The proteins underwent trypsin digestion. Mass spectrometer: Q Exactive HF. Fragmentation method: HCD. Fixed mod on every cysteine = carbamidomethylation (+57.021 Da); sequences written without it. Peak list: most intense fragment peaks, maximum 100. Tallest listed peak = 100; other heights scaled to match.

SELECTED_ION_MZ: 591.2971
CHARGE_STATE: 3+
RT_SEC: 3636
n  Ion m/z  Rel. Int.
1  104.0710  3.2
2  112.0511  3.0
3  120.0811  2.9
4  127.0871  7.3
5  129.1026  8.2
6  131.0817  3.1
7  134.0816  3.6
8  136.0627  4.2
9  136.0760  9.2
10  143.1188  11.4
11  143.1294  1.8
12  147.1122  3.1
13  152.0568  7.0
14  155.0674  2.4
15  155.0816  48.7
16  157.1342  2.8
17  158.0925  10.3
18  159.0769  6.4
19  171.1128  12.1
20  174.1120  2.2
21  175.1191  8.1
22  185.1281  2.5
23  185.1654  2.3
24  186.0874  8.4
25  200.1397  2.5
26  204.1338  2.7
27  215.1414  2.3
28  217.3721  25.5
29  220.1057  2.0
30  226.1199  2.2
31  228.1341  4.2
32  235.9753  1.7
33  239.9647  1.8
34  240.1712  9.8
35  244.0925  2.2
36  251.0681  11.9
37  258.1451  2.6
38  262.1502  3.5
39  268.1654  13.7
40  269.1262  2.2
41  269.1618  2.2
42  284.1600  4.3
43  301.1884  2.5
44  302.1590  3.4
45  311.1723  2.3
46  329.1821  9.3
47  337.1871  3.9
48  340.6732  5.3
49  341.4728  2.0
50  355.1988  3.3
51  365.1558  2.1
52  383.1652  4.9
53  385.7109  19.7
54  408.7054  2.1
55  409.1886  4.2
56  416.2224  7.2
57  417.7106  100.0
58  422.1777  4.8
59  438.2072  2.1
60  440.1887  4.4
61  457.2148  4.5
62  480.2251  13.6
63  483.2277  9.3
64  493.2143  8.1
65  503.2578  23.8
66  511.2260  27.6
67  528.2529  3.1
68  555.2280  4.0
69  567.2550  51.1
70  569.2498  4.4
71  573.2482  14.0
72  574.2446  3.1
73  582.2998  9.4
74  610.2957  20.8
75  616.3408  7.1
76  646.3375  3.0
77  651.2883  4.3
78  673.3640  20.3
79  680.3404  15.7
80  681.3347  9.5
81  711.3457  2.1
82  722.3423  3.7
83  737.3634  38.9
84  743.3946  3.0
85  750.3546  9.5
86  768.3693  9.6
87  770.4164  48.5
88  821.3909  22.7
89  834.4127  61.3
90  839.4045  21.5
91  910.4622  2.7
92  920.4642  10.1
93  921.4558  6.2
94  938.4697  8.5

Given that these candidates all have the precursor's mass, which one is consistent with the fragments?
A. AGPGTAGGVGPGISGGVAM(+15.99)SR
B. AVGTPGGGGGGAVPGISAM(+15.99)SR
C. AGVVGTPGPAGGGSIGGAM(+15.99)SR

B fits best. Matched ions (b and y): 5 for A, 17 for B and 7 for C.

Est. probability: 99%
Peak identities: 127.09 (int PG-CO), 131.08 (int GT-CO), 143.12 (a2), 155.08 (int PG), 158.09 (y1-NH3), 159.08 (int GT), 171.11 (b2), 175.12 (y1), 186.09 (int GGA), 200.14 (a3), 228.13 (b3), 258.15 (int VGT), 262.15 (y2), 268.17 (int AVP), 269.13 (int PGGG), 301.19 (a4), 311.17 (b4-H2O), 329.18 (b4), 340.67 (y6^2), 355.20 (int VGTP), 383.17 (int PGGGGG), 385.71 (y8-CH4SO^2), 408.71 (y8-H2O^2), 409.19 (y3), 416.22 (y4-CH4SO), 417.71 (y8^2), 480.23 (y4), 503.26 (y5-CH4SO), 567.26 (y5), 616.34 (y6-CH4SO), 673.36 (y7-CH4SO), 680.34 (y6), 711.35 (b10), 737.36 (y7), 750.35 (b11-H2O), 768.37 (b11), 770.42 (y8-CH4SO), 821.39 (b12-H2O), 834.41 (y8), 839.40 (b12), 920.46 (b13-H2O), 938.47 (b13)